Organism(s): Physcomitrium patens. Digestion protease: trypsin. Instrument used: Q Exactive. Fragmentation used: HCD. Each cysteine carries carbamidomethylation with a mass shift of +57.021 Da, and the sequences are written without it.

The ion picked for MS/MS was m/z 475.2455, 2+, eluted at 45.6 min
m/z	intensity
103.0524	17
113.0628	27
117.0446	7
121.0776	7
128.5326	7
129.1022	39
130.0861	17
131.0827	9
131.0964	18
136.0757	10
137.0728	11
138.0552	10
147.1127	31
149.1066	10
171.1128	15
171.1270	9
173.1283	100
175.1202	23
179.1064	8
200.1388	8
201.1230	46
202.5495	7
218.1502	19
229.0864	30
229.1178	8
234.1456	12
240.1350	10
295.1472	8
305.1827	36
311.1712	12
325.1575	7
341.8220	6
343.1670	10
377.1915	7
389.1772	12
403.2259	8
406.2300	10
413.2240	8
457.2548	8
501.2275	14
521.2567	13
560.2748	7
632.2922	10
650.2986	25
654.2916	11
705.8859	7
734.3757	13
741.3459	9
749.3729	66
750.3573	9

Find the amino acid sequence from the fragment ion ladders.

Precursor (2+) at m/z 475.2455: neutral mass 948.476 Da.

For the y series, read from the C-terminus and start from water plus a proton (19.018):
y1 147.1127: +128.0949 = K
y2 234.1456: +87.0329 = S
y3 305.1827: +71.0371 = A
y4 406.2300: +101.0473 = T
y5 521.2567: +115.0267 = D
y6 650.2986: +129.0419 = E
y7 749.3729: +99.0743 = V
Beyond the last y ion, up to the whole peptide (MH+): 200.11 = perhaps L/I + S, or T + V (order unknown)

The steps fix {200.11}VEDTASK, where a mass stands for residues that they leave open.

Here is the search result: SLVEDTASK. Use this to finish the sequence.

SL accounts for the 200.11 gap (calc. 200.116).
Whole peptide: calculated 948.476 Da, measured 948.476.

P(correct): 99%
Peak assignments:
129.10  y1-H2O+
130.09  y1-NH3+
147.11  y1+
173.13  a2+
201.12  b2+
229.12  int(VE)
234.15  y2+
305.18  y3+
406.23  y4+
521.26  y5+
632.29  y6-H2O+
650.30  y6+
749.37  y7+